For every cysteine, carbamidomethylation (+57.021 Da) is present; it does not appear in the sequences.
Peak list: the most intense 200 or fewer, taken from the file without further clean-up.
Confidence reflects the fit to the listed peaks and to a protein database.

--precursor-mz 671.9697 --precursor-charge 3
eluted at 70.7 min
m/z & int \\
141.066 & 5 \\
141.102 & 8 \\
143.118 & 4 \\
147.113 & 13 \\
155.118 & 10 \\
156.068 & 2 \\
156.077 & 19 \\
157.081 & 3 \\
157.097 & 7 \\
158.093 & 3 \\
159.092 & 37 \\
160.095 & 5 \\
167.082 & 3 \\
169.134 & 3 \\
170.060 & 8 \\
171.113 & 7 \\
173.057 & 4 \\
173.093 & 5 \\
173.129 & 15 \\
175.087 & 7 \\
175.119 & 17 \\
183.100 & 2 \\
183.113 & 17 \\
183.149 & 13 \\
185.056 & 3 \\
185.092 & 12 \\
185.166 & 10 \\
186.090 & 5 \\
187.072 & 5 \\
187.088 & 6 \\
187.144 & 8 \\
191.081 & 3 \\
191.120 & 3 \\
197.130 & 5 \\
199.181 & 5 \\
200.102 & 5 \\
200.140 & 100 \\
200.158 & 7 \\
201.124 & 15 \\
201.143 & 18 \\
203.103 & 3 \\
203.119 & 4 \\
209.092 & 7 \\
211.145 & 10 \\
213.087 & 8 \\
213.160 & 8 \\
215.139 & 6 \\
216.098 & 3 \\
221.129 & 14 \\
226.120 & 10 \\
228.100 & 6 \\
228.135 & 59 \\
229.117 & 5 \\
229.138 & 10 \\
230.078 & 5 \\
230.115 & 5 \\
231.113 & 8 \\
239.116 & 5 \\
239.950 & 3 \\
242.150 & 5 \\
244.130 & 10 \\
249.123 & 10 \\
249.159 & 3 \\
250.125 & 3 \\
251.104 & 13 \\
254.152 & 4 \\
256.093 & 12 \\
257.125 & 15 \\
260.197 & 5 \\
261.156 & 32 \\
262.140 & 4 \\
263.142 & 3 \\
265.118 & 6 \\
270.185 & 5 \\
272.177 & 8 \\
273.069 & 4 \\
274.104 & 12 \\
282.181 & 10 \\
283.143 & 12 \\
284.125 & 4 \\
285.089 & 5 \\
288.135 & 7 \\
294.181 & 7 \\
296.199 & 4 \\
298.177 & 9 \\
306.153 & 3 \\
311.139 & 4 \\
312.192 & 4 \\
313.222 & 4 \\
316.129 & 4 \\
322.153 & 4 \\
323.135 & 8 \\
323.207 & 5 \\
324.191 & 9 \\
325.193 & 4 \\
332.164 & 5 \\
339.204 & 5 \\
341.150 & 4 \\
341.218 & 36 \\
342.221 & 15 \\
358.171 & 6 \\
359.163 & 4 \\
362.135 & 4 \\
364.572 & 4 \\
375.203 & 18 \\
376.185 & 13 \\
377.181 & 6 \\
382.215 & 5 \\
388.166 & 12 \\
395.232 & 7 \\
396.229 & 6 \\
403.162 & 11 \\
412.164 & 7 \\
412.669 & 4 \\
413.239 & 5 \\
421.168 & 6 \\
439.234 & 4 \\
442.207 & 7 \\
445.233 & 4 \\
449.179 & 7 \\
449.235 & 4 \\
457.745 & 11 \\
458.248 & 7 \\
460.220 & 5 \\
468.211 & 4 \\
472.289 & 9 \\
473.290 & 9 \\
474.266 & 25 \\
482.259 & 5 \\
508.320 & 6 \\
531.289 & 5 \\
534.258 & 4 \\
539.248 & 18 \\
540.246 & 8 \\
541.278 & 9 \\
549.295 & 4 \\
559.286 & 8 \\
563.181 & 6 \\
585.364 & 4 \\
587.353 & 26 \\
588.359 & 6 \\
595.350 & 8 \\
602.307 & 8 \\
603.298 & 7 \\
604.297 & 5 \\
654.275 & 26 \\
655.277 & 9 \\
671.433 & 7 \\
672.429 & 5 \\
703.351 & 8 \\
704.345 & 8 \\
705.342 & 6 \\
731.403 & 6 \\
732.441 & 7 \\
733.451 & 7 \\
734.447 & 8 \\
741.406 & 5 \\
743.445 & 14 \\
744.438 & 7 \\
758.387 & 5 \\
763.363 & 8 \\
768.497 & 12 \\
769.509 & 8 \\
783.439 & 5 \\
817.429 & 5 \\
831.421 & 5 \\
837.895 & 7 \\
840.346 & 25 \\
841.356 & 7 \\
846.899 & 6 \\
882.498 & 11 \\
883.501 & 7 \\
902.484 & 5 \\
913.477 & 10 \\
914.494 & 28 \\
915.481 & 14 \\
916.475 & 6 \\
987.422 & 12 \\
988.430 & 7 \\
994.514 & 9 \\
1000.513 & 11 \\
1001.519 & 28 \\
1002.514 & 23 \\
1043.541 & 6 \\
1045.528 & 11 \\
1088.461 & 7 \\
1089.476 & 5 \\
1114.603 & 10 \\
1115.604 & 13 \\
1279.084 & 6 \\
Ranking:
1) AGFTTVADYTFWDYDNK	99%
Modifications: none | Calculated monoisotopic mass: 2012.8792 Da | Precursor error: +4.0 ppm | Matched intensity: 15% | Cleavages seen: 10 of 16 | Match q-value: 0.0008 | Order not fixed by the main ion series: A1-T4, T5-D8
What each peak is:
y1: 147.113
imm. W: 159.092
imm. W+i: 160.095
y2-NH3: 244.130
y2: 261.156
y3-H2O: 358.171
y3: 376.185
b4: 377.181
y6-NH3^2: 412.164
y6-NH3^2+i: 412.669
b5-H2O: 460.220
y4: 539.248
b6-H2O: 559.286
y5: 654.275
y5+i: 655.277
b8: 763.363
y6: 840.346
y6+i: 841.356
y7: 987.422
y7+i: 988.430
y8: 1088.461
Likely interfering peptide: DGTFIYFEDNAGVIVNNK [z=3] - b2 173.057, b3 274.104, y4 474.266, b5 534.258, y5 587.353, y7 743.445

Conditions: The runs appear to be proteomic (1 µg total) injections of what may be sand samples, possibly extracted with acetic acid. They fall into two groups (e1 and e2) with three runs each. Peptides were produced with trypsin as the protease. The peptide ions were fragmented by HCD.